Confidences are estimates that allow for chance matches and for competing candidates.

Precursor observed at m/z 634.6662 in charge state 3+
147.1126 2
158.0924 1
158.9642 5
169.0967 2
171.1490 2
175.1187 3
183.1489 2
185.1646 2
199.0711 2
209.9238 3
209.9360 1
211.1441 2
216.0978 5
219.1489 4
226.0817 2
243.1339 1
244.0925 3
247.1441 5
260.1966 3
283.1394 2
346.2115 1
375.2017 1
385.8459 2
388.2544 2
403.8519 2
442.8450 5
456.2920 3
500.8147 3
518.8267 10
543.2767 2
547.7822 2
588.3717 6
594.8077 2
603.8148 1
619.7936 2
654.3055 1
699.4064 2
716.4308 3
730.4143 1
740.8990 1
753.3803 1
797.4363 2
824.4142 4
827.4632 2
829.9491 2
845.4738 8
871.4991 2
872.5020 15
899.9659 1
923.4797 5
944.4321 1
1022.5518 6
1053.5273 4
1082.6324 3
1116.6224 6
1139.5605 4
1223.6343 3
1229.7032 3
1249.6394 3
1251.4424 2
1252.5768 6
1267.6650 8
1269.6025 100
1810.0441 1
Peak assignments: 147.1126 is y1; 260.1966 is y2; 388.2544 is y3; 588.3717 is y5; 716.4308 is y6; 845.4738 is y7; 1116.6224 is y10; 1229.7032 is y11; 829.9491 is y15^2; 244.0925 is b2; 944.4321 is b9; 699.4064 is y6-17; 827.4632 is y7-18; 226.0817 is b2-18; 216.0978 is a2
Top hit: NEN(deam)GEKIGTIEQSLQIK
Match probability: 95%
Formula: C80H136N22O31 | Monoisotopic mass: 1900.9742 Da | Bonds covered: 10 of 16 | Taxon: Nitrososphaera viennensis | Order not fixed by the main ion series: N1-E2, N3-K6, G8-T9, S13-L14

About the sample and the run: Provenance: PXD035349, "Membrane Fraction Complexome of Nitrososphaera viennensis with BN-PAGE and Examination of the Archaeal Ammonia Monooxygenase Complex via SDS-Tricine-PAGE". The sample was taken from Nitrososphaera viennensis EN76. For digestion, trypsin was used. Mass spectrometer used: Q Exactive HF. Fragment m/z values are singly charged equivalents where a charge could be assigned, and as recorded otherwise.